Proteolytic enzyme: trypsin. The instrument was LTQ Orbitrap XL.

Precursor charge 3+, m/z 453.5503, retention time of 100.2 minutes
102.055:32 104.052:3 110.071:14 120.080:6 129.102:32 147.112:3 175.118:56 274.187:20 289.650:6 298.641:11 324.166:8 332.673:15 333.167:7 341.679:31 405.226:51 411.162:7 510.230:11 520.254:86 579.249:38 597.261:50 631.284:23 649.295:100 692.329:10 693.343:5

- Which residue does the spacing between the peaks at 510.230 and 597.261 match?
  Difference 87.031, in line with serine (S) (residue mass 87.032).

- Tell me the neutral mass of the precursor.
  1357.629 Da, found by subtracting 1.00728 from the m/z and multiplying the difference by 3.

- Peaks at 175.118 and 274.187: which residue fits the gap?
  Measured gap 99.069 versus residue mass 99.068: a match to valine (V).

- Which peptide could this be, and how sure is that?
  1. VSHADSIEDMVR	secure

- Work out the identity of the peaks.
  102.055 is Imm-E | 104.052 is Imm-M | 110.071 is Imm-H | 175.118 is y1 | 274.187 is y2 | 324.166 is b3 | 405.226 is y3 | 411.162 is int. SHAD | 510.230 is b5 | 520.254 is y4 | 579.249 is b6-H2O | 597.261 is b6 | 631.284 is y5-H2O | 649.295 is y5 | 692.329 is b7-H2O

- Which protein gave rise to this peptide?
  Formyltetrahydrofolate deformylase (purU-II, Q88N49), residues 239 to 250.

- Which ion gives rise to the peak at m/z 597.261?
  m/z 597.261 is b6: the first 6 residues (VSHADS), charge 1+.

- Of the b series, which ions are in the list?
  b3, b5 and b6.